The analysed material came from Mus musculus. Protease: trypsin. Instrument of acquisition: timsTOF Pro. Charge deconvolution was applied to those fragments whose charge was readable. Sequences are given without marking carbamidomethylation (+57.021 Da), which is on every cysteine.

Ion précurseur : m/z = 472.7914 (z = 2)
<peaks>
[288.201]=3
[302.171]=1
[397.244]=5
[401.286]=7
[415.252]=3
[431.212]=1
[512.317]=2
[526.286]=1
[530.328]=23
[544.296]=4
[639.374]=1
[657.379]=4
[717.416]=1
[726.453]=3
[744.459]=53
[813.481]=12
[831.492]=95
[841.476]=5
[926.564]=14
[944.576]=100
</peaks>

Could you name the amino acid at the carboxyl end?
The residue is arginine (R).

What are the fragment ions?
precursor	944.576
y6	831.492
y5	744.459
y4	530.328
y6-H2O	813.481
y3	401.286
b3-H2O	397.244
b4	544.296
b5	657.379
y2	288.201
y5-H2O	726.453
b3	415.252
y4-H2O	512.317
b5-H2O	639.374
int(SK[hydroxyisobutyryl]E)	431.212
int(SK[hydroxyisobutyryl])	302.171
b4-H2O	526.286

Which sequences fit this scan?
ISK[hydroxyisobutyryl]ELIR
Estimated probability: 0.90

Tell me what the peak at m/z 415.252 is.
That's b3 at m/z 415.252, in other words the first 3 residues (ISK), charge 1+.